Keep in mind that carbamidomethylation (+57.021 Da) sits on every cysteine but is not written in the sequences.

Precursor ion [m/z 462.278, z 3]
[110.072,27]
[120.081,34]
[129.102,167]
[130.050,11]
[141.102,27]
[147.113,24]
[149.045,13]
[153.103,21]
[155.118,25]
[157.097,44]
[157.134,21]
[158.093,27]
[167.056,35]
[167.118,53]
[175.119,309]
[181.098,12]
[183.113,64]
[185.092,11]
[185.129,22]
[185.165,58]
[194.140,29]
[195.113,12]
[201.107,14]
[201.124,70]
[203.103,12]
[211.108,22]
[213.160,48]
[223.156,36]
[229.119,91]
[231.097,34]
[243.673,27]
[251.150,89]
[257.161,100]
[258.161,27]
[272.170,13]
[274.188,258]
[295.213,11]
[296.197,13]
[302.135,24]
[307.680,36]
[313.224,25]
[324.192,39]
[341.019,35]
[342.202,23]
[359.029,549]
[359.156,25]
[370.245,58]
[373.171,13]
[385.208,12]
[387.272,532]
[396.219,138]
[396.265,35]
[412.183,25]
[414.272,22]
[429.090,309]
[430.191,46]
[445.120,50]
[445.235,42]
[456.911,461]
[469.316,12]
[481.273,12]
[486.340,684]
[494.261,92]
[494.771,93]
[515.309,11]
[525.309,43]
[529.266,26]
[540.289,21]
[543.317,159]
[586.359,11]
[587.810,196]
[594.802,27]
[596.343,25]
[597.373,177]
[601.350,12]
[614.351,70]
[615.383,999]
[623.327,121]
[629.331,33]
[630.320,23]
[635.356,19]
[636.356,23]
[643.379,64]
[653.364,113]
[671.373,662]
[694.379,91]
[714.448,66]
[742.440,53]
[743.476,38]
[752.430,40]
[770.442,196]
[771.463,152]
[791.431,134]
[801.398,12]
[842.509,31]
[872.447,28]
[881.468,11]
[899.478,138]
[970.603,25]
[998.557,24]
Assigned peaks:
m/z 175.119: y1+ +R
m/z 274.188: y2+ +V
m/z 387.272: y3+ +I
m/z 194.140: y3++
m/z 486.340: y4+ +V
m/z 243.673: y4++
m/z 615.383: y5+ +E
m/z 714.448: y6+ +V
m/z 842.509: y8+ +AG
m/z 313.224: b3+ +KLA
m/z 414.272: b4+ +T
m/z 543.317: b5+ +E
m/z 614.351: b6+ +A
m/z 307.680: b6++
m/z 671.373: b7+ +G
m/z 770.442: b8+ +V
m/z 899.478: b9+ +E
m/z 998.557: b10+ +V
m/z 158.093: y1-NH3+
m/z 257.161: y2-NH3+
m/z 370.245: y3-NH3+
m/z 469.316: y4-NH3+
m/z 597.373: y5-H2O+
m/z 295.213: b3-H2O+
m/z 296.197: b3-NH3+
m/z 396.265: b4-H2O+
m/z 525.309: b5-H2O+
m/z 596.343: b6-H2O+
m/z 653.364: b7-H2O+
m/z 752.430: b8-H2O+
m/z 881.468: b9-H2O+
m/z 586.359: a6+
m/z 643.379: a7+
m/z 129.102: internal GV-CO
m/z 157.097: internal GV
m/z 157.134: internal LA-CO
m/z 185.129: internal LA
m/z 185.165: internal VI-CO
m/z 201.124: internal VE-CO
m/z 203.103: internal TE-CO
m/z 211.108: internal VE-H2O
m/z 213.160: internal VI
m/z 229.119: internal VE
m/z 231.097: internal TE
m/z 302.135: internal ATE
m/z 324.192: internal EVI-H2O
m/z 342.202: internal EVI
m/z 359.156: internal TEAG
m/z 373.171: internal ATEA
m/z 385.208: internal GVEV
Best candidate: KLATEAGVEVIVR
Reliability: 99%
Modifications: none
Monoisotopic mass: 1383.8086 Da
Explained intensity: 62%
Bonds covered: 10 of 12
Source protein: Cryptochrome-1 (CRY1, Q16526)
Precursor neutral mass: 1383.812 Da
Residues the ladder does not order: K1-A3

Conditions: The sample originates from Homo sapiens. enzyme=trypsin. Fragmentation was done with HCD.